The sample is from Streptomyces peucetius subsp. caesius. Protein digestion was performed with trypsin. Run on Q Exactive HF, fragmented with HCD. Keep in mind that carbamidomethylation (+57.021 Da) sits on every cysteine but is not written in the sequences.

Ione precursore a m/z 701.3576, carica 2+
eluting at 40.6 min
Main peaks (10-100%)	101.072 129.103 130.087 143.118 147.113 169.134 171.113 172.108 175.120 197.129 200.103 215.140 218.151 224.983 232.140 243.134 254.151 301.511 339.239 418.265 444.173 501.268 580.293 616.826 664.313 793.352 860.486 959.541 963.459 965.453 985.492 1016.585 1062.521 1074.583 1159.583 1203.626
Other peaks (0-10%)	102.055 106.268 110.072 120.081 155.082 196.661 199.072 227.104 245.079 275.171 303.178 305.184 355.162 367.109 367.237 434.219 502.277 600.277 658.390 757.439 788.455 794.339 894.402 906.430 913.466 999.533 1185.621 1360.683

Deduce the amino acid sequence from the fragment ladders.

Neutral mass 1400.701 Da (precursor m/z 701.3576, 2+).

y series from the C-terminal end, starting value H2O + H+ (19.018):
y1 175.120: +156.102 = R
y2 303.178: +128.058 = Q
y3 434.219: +131.041 = M
y5 664.313: +230.094 = a gap (could be E + T, or M + V, in either order)
y6 793.352: +129.039 = E
y7 906.430: +113.078 = L/I
y8 963.459: +57.029 = G
y9 1062.521: +99.062 = V
y10 1159.583: +97.062 = P
Whole peptide (MH+) minus the last y ion: 242.12 = a gap (could be E + L/I, or K + N, in either order)

Sequence with mass gaps: <242.12>PVGLE<230.094>MQR. Mass does not tell L from I, so L stands for either.

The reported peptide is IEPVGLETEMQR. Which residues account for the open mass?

242.12: IE, 242.127 by calculation
230.094: TE, 230.090 by calculation
The peptide's calculated mass is 1400.697 Da.

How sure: 99%
Identified fragments: {"175.120": "y1", "303.178": "y2", "434.219": "y3", "664.313": "y5", "793.352": "y6", "906.430": "y7", "963.459": "y8", "1062.521": "y9", "1159.583": "y10", "580.293": "y10++", "243.134": "b2", "215.140": "a2", "254.151": "internal PVG", "367.237": "internal PVGL", "101.072": "imm Q", "102.055": "imm E"}